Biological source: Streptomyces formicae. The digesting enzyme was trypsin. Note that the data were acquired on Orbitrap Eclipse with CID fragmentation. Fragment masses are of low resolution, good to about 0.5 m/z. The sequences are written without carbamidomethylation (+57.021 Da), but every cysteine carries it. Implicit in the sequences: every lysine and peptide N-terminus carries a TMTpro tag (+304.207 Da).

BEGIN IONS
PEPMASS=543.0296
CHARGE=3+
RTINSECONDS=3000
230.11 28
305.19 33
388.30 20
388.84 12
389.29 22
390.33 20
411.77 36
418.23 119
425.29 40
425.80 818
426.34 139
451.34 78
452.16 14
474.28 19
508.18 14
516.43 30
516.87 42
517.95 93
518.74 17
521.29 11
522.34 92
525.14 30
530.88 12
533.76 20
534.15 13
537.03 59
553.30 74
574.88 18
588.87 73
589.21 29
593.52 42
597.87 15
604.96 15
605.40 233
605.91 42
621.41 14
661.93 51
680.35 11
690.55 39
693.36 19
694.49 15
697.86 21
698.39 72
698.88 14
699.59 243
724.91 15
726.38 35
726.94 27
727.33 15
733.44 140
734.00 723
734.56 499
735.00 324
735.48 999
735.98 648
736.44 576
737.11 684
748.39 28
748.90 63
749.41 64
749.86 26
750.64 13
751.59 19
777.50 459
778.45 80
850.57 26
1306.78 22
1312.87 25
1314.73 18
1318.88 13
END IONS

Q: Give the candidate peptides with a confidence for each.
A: LKPSAAK [high, 99%]

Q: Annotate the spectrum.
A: 451.34 (y1), 522.34 (y2), 593.52 (y3), 777.50 (y5), 389.29 (y5^2), 605.40 (y6^2), 418.23 (b1), 850.57 (b2), 425.80 (b2^2), 517.95 (b4^2), 553.30 (b5^2), 588.87 (b6^2), 452.16 (y1 isotope), 778.45 (y5 isotope)

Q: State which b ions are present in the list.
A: b1, b2, b4, b5 and b6.

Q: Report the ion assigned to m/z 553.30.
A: It is b5^2 at m/z 553.30: the first 5 residues (LKPSA), charge 2+.

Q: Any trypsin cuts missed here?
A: No site was missed.